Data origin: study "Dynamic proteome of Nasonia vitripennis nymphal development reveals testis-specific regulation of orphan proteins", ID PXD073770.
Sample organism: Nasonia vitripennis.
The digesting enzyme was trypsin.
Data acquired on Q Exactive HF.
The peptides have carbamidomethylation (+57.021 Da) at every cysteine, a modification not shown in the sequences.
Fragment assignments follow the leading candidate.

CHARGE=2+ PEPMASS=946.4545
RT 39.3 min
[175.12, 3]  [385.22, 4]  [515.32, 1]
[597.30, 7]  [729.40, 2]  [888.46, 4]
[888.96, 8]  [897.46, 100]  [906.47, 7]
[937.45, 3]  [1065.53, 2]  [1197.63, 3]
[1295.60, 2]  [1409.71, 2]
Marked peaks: 175.12 is y1; 729.40 is y6; 1295.60 is y12; 385.22 is b3; 597.30 is b5; 1197.63 is y12-98; 1409.71 is y14-98; 1065.53 is b11-98; 897.46 is precursor-98(2+); 937.45 is precursor-18(2+)
Match: RVEPDAGLSAS[+79.9663]QQNLAR
Assignment confidence: low, 45%
Alternative assignments: RVEPDAGLS[+79.9663]ASQQNLAR (low, 40%)
The doubt is over which residue is modified.
Precursor neutral mass: 1890.894 Da